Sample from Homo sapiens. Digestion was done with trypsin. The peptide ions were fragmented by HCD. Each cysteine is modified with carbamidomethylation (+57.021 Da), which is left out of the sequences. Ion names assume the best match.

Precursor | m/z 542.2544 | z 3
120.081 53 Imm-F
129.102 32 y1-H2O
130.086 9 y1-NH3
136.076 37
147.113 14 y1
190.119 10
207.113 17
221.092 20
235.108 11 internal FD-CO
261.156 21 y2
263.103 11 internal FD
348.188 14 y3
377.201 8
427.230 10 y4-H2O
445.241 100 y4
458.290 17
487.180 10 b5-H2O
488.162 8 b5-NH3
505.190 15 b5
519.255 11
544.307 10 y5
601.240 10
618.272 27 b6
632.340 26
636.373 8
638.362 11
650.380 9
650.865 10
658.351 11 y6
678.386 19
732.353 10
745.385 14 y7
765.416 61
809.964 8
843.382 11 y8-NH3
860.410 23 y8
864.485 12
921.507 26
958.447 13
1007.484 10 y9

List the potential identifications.
  SSDTNIFDSNVPSNK (prob. 99%)

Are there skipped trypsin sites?
There are none.

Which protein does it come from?
Zinc finger CCCH domain-containing protein 14 (ZC3H14, Q6PJT7), residues 85 to 99.

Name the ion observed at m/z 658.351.
For m/z 658.351, the assignment is y6: the last 6 residues (NVPSNK), charge 1+.